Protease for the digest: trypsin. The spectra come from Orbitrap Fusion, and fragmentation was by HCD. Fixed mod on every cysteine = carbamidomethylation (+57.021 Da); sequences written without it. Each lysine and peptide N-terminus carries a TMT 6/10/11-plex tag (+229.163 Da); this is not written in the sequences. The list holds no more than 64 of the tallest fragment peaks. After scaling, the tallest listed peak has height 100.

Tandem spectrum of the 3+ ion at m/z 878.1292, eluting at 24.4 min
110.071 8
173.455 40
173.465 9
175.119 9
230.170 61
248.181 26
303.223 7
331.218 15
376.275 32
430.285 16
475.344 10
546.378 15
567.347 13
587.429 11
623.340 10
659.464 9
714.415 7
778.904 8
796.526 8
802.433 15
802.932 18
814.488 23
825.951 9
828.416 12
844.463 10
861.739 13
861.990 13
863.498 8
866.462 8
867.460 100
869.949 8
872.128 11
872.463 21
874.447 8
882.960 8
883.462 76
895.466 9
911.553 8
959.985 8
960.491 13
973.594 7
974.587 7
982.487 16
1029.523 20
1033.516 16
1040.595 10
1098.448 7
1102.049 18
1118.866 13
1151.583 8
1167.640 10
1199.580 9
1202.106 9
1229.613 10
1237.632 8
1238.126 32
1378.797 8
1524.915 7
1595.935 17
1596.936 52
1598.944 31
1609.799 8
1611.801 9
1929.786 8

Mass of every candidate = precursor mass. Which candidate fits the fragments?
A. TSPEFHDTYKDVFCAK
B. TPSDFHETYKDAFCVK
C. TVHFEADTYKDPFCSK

C, which is TVHFEADTYKDPFCSK. Ion types: b and y; matched: 3 for A, 4 for B and 17 for C.

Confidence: 99%
Marked peaks: y5 at 867.460, b11++ at 883.462, whole tag at 230.170, y1 at 376.275, precursor-H2O+++ isotope at 872.463, b7 at 1029.523, y9++ isotope at 802.932, y14++ at 1102.049, y6 at 982.487, y13++ at 1033.516, b2 at 430.285, y9++ at 802.433, b1 at 331.218, y12++ isotope at 960.491, b3 at 567.347, precursor-H2O+++ at 872.128, y3 at 623.340, b10++ at 825.951, y11++ at 895.466, y12++ at 959.985, immonium H at 110.071, y15++ at 1151.583, a1 at 303.223, b4 at 714.415